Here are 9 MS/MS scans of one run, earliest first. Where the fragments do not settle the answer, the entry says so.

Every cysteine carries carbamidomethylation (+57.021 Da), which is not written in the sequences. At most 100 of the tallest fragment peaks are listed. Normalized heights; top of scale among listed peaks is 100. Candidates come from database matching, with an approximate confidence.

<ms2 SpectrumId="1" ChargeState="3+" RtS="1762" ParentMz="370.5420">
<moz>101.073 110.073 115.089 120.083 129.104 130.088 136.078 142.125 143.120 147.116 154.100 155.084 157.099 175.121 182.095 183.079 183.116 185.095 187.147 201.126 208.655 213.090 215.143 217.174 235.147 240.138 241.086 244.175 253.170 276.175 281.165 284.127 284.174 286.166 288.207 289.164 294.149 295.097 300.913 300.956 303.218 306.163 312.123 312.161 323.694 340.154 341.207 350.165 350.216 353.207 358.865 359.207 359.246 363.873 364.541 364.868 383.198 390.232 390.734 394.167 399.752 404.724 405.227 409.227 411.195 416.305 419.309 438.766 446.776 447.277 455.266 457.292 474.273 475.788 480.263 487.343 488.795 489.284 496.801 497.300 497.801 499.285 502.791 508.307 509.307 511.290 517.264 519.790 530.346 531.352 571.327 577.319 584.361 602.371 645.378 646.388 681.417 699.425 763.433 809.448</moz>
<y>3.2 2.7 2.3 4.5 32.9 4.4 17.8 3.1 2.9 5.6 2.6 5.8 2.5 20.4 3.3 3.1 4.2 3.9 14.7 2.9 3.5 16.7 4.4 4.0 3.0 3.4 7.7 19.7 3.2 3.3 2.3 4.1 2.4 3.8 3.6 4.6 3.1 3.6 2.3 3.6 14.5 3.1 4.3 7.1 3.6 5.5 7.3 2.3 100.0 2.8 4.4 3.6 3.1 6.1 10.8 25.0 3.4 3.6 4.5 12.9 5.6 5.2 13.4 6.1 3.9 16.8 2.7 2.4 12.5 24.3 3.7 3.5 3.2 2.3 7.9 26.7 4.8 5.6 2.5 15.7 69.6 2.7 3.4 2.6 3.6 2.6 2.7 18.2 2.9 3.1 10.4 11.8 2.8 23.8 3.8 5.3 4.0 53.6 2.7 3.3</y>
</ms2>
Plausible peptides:
  AQ[-17.0265]EVPDAIRK | 0.75
Ions assigned: 147.116 -> y1; 303.218 -> y2; 416.305 -> y3; 208.655 -> y3++; 487.343 -> y4; 244.175 -> y4++; 602.371 -> y5; 699.425 -> y6; 350.216 -> y6++; 399.752 -> y7++; 519.790 -> y9++; 183.079 -> b2; 312.123 -> b3; 411.195 -> b4; 129.104 -> y1-H2O; 130.088 -> y1-NH3; 584.361 -> y5-H2O; 681.417 -> y6-H2O; 341.207 -> y6-H2O++; 455.266 -> y8-H2O++; 295.097 -> b3-NH3; 394.167 -> b4-NH3; 155.084 -> a2; 284.127 -> a3; 383.198 -> a4; 364.541 -> parent-H2O+++; 364.868 -> parent-NH3+++; 185.095 -> int PD-CO; 213.090 -> int PD; 241.086 -> int Q[-17.0265]E; 312.161 -> int VPD; 340.154 -> int Q[-17.0265]EV

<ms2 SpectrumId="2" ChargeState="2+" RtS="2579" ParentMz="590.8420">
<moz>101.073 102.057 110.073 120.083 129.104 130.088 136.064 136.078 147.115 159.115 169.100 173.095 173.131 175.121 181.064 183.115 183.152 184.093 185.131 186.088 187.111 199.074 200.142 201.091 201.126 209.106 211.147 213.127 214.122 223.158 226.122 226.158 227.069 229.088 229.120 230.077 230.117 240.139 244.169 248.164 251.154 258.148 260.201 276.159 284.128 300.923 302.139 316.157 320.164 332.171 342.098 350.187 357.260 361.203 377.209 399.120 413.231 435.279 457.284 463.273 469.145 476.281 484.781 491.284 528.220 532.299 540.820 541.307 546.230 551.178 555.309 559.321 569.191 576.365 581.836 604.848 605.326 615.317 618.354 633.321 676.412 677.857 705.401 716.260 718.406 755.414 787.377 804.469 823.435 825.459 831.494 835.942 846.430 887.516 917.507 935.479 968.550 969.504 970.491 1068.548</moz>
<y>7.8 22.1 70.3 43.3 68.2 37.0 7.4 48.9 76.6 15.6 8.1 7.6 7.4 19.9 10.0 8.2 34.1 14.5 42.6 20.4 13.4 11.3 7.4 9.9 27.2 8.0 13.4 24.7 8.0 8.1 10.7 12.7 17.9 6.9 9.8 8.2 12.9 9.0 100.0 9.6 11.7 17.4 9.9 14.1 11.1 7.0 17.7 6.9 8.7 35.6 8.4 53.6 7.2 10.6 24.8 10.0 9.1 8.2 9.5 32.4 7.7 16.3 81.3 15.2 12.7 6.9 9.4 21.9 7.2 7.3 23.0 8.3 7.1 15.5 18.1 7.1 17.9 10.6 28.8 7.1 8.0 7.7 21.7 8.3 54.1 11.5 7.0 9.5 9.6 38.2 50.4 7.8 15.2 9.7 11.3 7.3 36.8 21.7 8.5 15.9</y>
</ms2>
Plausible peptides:
  [+26.0157]-VSHLIEVTEK | 0.60
Ions assigned: 147.115 -> y1; 276.159 -> y2; 377.209 -> y3; 476.281 -> y4; 605.326 -> y5; 718.406 -> y6; 831.494 -> y7; 968.550 -> y8; 484.781 -> y8++; 213.127 -> b2; 350.187 -> b3; 463.273 -> b4; 576.365 -> b5; 705.401 -> b6; 804.469 -> b7; 129.104 -> y1-H2O; 130.088 -> y1-NH3; 258.148 -> y2-H2O; 887.516 -> b8-H2O; 185.131 -> a2; 435.279 -> a4; 581.836 -> parent-H2O++; 102.057 -> immonium E; 110.073 -> immonium H

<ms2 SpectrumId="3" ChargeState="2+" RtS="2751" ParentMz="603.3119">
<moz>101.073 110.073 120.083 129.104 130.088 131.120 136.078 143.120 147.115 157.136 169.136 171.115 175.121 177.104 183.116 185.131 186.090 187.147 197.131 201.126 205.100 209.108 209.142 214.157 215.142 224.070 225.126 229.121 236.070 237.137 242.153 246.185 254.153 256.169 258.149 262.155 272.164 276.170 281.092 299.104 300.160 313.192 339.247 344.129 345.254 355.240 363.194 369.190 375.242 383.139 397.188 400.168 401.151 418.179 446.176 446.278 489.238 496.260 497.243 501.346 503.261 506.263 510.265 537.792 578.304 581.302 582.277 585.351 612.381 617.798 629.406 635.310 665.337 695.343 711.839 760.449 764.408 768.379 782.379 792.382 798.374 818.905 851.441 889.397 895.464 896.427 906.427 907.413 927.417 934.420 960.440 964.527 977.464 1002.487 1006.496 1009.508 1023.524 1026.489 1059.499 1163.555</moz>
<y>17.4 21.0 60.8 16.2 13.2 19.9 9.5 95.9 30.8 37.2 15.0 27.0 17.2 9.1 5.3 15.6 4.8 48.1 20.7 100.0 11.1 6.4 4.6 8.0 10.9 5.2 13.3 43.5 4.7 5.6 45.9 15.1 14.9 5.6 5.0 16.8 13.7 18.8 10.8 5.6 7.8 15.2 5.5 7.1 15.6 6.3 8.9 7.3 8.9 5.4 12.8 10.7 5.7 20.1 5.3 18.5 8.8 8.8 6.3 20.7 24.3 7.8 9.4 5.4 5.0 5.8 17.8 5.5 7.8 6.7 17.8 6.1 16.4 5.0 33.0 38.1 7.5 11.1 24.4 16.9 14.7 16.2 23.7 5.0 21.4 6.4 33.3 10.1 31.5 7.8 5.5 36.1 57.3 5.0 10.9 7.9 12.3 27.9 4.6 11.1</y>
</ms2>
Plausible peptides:
  D[-18.0106]GSGFMQGVVVK | 0.40
  DGS[-18.0106]GFMQGVVVK | 0.30
Ions assigned for the leading candidate: 147.115 -> y1; 246.185 -> y2; 345.254 -> y3; 501.346 -> y5; 629.406 -> y6; 760.449 -> y7; 299.104 -> b4; 446.176 -> b5; 960.440 -> b10; 1059.499 -> b11; 129.104 -> y1-H2O; 130.088 -> y1-NH3; 612.381 -> y6-NH3; 224.070 -> b3-H2O; 281.092 -> b4-H2O; 418.179 -> a5; 101.073 -> immonium Q; 120.083 -> immonium F

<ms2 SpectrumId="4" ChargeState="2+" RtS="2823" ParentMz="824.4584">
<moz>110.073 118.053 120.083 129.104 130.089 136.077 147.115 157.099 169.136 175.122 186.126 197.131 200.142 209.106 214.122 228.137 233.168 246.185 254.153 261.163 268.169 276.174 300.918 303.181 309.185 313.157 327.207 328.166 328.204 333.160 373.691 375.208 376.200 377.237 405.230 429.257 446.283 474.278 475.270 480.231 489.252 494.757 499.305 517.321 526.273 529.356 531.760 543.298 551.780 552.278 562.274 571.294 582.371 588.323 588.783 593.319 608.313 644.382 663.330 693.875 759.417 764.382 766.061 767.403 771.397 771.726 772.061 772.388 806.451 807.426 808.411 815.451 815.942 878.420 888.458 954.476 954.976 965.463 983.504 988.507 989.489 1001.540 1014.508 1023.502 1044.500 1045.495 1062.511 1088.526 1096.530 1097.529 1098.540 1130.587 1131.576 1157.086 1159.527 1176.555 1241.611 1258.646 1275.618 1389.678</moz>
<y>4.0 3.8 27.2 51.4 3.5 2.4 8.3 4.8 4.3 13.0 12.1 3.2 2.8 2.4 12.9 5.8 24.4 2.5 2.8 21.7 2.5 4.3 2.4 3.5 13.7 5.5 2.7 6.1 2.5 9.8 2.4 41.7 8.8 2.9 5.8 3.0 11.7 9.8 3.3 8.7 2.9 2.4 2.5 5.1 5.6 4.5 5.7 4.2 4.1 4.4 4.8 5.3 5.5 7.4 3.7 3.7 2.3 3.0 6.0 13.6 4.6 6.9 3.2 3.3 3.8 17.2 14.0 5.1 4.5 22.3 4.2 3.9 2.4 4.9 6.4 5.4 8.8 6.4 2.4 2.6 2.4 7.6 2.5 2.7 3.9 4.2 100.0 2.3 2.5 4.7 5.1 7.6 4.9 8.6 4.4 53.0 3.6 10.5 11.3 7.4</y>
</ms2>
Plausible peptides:
  LFKQELEDDLIQR isolated at M+1 | 0.99
Molecular formula: C73H119N19O24
Calculated mass: 1645.8675 Da
Bonds covered: 11 of 12
Order not shown by the fragments: none
Ions assigned: 175.122 -> y1; 303.181 -> y2; 529.356 -> y4; 644.382 -> y5; 759.417 -> y6; 888.458 -> y7; 1001.540 -> y8; 1130.587 -> y9; 1258.646 -> y10; 693.875 -> y11++; 767.403 -> y12++; 261.163 -> b2; 517.321 -> b4; 1241.611 -> y10-NH3; 499.305 -> b4-H2O; 233.168 -> a2; 120.083 -> immonium F

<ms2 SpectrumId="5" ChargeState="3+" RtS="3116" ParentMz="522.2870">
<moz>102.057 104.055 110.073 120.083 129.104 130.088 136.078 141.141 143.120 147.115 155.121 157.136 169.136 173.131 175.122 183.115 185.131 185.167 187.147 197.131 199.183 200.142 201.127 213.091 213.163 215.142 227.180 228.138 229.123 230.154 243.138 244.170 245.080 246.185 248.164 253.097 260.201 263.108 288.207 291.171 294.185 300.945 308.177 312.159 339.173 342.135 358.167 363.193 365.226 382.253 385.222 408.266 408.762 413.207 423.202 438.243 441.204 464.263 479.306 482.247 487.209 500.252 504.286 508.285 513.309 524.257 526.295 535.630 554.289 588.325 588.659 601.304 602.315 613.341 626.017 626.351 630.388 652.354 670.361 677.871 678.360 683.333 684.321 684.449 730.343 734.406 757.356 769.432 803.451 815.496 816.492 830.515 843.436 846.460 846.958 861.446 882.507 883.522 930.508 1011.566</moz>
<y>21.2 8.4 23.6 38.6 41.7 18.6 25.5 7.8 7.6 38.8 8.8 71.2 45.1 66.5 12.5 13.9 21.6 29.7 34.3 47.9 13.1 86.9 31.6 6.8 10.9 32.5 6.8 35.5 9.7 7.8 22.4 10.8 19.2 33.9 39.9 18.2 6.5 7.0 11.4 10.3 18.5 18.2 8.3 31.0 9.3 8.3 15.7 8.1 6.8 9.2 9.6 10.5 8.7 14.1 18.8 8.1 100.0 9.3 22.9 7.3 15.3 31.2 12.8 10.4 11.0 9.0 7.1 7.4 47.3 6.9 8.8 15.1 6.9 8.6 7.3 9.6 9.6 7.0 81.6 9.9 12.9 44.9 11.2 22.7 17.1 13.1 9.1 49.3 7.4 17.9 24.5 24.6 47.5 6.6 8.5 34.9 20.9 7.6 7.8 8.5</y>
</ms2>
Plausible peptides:
  [+26.0157]-VADEIEIVGIHDTK | 0.90
Calculated mass: 1563.8144 Da
Precursor error: +15.8 ppm
Bonds covered: 12 of 13
Order not shown by the fragments: V1-A2
Ions assigned: 147.115 -> y1; 248.164 -> y2; 363.193 -> y3; 500.252 -> y4; 613.341 -> y5; 670.361 -> y6; 769.432 -> y7; 385.222 -> y7++; 1011.566 -> y9; 197.131 -> b2; 312.159 -> b3; 441.204 -> b4; 554.289 -> b5; 683.333 -> b6; 129.104 -> y1-H2O; 130.088 -> y1-NH3; 230.154 -> y2-H2O; 482.247 -> y4-H2O; 652.354 -> y6-H2O; 169.136 -> a2; 413.207 -> a4; 526.295 -> a5; 308.177 -> int GIH; 358.167 -> int DEI; 423.202 -> int GIHD; 487.209 -> int DEIE; 102.057 -> immonium E; 110.073 -> immonium H

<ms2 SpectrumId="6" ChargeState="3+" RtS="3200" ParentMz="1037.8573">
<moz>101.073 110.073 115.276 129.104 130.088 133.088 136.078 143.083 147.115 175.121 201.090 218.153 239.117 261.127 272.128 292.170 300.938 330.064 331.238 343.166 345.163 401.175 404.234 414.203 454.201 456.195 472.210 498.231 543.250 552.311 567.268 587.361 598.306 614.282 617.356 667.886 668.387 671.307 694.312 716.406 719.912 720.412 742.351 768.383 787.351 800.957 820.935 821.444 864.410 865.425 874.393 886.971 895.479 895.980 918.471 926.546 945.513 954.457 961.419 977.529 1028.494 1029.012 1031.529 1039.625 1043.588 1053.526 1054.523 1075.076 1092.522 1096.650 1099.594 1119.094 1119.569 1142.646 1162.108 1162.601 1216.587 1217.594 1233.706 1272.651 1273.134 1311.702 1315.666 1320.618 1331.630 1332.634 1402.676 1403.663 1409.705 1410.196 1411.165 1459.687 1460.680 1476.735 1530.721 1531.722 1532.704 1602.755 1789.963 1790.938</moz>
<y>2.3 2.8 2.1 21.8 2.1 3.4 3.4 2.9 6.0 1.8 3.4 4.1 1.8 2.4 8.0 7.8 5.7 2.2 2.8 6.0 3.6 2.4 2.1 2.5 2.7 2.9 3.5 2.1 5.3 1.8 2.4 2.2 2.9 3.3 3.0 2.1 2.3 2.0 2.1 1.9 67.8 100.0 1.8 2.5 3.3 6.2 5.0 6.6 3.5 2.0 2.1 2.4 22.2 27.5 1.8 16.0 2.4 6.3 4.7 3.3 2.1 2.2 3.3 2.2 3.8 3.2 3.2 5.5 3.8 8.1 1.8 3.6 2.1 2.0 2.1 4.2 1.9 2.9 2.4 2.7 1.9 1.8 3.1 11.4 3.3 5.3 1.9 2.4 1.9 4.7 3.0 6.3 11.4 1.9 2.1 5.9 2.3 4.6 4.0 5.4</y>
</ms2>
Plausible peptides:
  YKGMSGYSSPYVPGWDTHGLPIEQQLAK isolated at M+2 | 0.99
Molecular formula: C142H209N35O42S
Calculated mass: 3108.5015 Da
Bonds covered: 17 of 27
Order not shown by the fragments: Y1-K2, G3-M4, G6-Y7, P10-V12, P13-D16, P21-I22
Ions assigned: 147.115 -> y1; 218.153 -> y2; 331.238 -> y3; 587.361 -> y5; 716.406 -> y6; 926.546 -> y8; 1039.625 -> y9; 1096.650 -> y10; 1233.706 -> y11; 617.356 -> y11++; 667.886 -> y12++; 1789.963 -> y16; 895.479 -> y16++; 1075.076 -> y19++; 1162.108 -> y21++; 1315.666 -> y24++; 1409.705 -> y26++; 292.170 -> b2; 567.268 -> b5; 787.351 -> b7; 874.393 -> b8; 961.419 -> b9; 1320.618 -> b12; 1092.522 -> b20++; 129.104 -> y1-H2O; 130.088 -> y1-NH3; 886.971 -> y16-NH3++; 472.210 -> b9-H2O++; 272.128 -> int SSP; 456.195 -> int PGWD; 101.073 -> immonium Q; 110.073 -> immonium H; 136.078 -> immonium Y; 668.387 -> y12++ 13C; 895.980 -> y16++ 13C; 1162.601 -> y21++ 13C; 1410.196 -> y26++ 13C

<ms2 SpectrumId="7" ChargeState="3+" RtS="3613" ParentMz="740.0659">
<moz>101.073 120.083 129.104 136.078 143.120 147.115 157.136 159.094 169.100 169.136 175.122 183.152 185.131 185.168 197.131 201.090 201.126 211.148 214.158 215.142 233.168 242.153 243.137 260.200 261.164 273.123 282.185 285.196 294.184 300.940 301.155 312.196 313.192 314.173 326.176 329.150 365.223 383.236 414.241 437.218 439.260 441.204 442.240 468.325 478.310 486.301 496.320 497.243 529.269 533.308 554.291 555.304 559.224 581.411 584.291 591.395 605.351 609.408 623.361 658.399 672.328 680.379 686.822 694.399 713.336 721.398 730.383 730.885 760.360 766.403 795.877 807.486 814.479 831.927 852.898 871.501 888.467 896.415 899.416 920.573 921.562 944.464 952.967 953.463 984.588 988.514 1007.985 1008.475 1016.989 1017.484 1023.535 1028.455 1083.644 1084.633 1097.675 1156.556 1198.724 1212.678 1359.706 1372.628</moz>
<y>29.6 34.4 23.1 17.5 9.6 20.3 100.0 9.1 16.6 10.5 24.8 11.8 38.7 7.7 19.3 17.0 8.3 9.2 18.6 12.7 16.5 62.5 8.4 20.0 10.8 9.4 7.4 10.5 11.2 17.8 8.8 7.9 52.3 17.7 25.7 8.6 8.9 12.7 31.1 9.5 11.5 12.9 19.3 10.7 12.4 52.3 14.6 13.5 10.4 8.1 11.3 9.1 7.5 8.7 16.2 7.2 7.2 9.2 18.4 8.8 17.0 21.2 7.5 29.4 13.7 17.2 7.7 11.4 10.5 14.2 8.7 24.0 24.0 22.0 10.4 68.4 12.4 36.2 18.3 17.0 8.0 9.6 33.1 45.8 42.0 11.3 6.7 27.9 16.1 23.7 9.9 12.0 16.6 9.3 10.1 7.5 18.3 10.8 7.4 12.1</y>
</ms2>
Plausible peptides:
  AGIAEIMTAM[+15.9949]EYLIAHPEIK isolated at M+1 | 0.90
Molecular formula: C99H161N23O30S2
Calculated mass: 2216.1221 Da
Bonds covered: 15 of 19
Order not shown by the fragments: A1-I3, T8-A9, P17-E18
Ions assigned: 147.115 -> y1; 260.200 -> y2; 486.301 -> y4; 623.361 -> y5; 694.399 -> y6; 807.486 -> y7; 920.573 -> y8; 1083.644 -> y9; 1212.678 -> y10; 1359.706 -> y11; 766.403 -> y13++; 831.927 -> y14++; 888.467 -> y15++; 988.514 -> y17++; 242.153 -> b3; 313.192 -> b4; 442.240 -> b5; 129.104 -> y1-H2O; 605.351 -> y5-H2O; 533.308 -> y9-H2O++; 101.073 -> a2; 214.158 -> a3; 285.196 -> a4; 414.241 -> a5; 314.173 -> int IAE; 136.078 -> immonium Y

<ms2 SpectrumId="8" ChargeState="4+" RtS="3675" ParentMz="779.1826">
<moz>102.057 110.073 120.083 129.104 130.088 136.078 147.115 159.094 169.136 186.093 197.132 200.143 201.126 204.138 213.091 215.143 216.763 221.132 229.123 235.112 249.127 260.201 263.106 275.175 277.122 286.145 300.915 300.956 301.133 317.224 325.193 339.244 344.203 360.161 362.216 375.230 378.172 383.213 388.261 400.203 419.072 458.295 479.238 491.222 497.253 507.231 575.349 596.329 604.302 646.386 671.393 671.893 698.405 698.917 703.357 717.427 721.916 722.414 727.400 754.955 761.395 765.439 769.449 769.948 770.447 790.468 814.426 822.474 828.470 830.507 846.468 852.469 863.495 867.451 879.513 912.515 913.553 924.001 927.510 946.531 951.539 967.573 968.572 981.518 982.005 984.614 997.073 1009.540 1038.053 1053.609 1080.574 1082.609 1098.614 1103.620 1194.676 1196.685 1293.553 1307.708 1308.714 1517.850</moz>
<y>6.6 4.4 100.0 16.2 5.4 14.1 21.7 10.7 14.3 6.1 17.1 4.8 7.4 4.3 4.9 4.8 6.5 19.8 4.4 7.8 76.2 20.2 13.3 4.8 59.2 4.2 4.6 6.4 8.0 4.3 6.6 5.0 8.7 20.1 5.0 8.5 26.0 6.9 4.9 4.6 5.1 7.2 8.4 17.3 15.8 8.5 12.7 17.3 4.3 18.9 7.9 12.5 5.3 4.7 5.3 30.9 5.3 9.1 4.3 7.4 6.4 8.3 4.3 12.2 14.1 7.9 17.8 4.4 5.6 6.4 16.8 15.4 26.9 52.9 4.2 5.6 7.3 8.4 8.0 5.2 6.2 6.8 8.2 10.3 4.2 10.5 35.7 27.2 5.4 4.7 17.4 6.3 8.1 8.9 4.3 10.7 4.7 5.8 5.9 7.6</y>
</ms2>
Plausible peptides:
  FETFPVWNVPLKHPLNIAYEAATVDLK isolated at M+1 | 0.98
Molecular formula: C149H222N34O39
Calculated mass: 3111.6433 Da
Bonds covered: 17 of 26
Order not shown by the fragments: F1-E2, P5-V6, N8-V9, P10-H13, P14-L15, N16-I17, T23-V24
Ions assigned: 147.115 -> y1; 260.201 -> y2; 375.230 -> y3; 575.349 -> y5; 646.386 -> y6; 717.427 -> y7; 846.468 -> y8; 1009.540 -> y9; 1080.574 -> y10; 1307.708 -> y12; 1517.850 -> y14; 997.073 -> y18++; 1103.620 -> y20++; 1196.685 -> y21++; 863.495 -> y23+++; 912.515 -> y24+++; 277.122 -> b2; 378.172 -> b3; 129.104 -> y1-H2O; 130.088 -> y1-NH3; 828.470 -> y8-H2O; 360.161 -> b3-H2O; 507.231 -> b4-H2O; 703.357 -> b6-H2O; 249.127 -> a2; 169.136 -> int PV-CO; 197.132 -> int PV; 201.126 -> int TV; 229.123 -> int DL; 235.112 -> int AY; 301.133 -> int WN; 325.193 -> int PLN; 339.244 -> int PLK; 344.203 -> int FPV; 383.213 -> int PVW; 400.203 -> int VWN; 596.329 -> int PVWNV; 102.057 -> immonium E; 110.073 -> immonium H; 120.083 -> immonium F; 136.078 -> immonium Y; 159.094 -> immonium W; 1308.714 -> y12 13C

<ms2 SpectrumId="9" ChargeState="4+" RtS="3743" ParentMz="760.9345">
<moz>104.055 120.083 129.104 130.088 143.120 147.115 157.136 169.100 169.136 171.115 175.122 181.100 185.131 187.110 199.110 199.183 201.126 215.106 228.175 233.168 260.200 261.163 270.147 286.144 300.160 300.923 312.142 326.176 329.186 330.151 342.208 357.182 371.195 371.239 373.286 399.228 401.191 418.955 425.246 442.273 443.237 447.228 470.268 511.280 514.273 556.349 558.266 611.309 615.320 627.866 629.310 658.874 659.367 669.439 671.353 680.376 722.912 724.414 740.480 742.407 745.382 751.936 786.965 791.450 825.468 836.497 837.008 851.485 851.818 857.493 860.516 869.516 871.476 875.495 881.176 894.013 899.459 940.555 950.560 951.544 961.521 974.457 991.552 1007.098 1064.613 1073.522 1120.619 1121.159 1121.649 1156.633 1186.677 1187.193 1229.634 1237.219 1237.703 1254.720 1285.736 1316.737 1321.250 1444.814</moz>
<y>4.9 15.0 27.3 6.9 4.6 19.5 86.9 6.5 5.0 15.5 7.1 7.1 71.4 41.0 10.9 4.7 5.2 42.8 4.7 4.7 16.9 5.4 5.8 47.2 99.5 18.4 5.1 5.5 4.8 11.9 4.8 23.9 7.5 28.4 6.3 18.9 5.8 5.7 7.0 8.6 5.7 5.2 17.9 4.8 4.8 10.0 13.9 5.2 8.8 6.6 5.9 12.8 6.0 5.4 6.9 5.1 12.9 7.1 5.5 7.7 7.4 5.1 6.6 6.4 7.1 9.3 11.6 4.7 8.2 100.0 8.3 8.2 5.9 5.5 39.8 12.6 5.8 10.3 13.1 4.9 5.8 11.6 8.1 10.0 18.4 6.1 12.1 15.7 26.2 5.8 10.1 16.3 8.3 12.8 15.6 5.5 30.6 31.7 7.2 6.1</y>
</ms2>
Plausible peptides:
  LADVAPTMLDLLDVKKPVEMTGESLIIK isolated at M+1 | 0.99
Molecular formula: C136H235N31O42S2
Calculated mass: 3038.6647 Da
Bonds covered: 21 of 27
Order not shown by the fragments: L1-A2, P17-V18, T21-L25
Ions assigned: 147.115 -> y1; 260.200 -> y2; 373.286 -> y3; 860.516 -> y8; 991.552 -> y9; 1120.619 -> y10; 1316.737 -> y12; 658.874 -> y12++; 1444.814 -> y13; 722.912 -> y13++; 786.965 -> y14++; 836.497 -> y15++; 894.013 -> y16++; 950.560 -> y17++; 1007.098 -> y18++; 1064.613 -> y19++; 1121.159 -> y20++; 1186.677 -> y21++; 791.450 -> y21+++; 1237.219 -> y22++; 1285.736 -> y23++; 857.493 -> y23+++; 1321.250 -> y24++; 881.176 -> y24+++; 185.131 -> b2; 300.160 -> b3; 399.228 -> b4; 470.268 -> b5; 129.104 -> y1-H2O; 130.088 -> y1-NH3; 371.239 -> y7-H2O++; 951.544 -> b18-H2O++; 157.136 -> a2; 442.273 -> a5; 143.120 -> int VA-CO; 169.100 -> int AP; 171.115 -> int VA; 181.100 -> int PT-H2O; 187.110 -> int DV-CO; 199.110 -> int PT; 201.126 -> int SL; 215.106 -> int DV; 228.175 -> int VK; 270.147 -> int APT; 286.144 -> int ADV; 312.142 -> int PTM-H2O; 326.176 -> int PVE; 330.151 -> int PTM; 342.208 -> int LDL; 357.182 -> int ADVA; 401.191 -> int APTM; 443.237 -> int PTML; 558.266 -> int PTMLD; 671.353 -> int PTMLDL; 104.055 -> immonium M

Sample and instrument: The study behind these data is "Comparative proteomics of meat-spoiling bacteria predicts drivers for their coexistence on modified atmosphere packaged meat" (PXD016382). Conditions of this sample: material: bacterial cells; medium: meat simulation medium; time: exponential growth phase. Enzyme: trypsin. Spectra were recorded on Q Exactive HF-X using HCD fragmentation.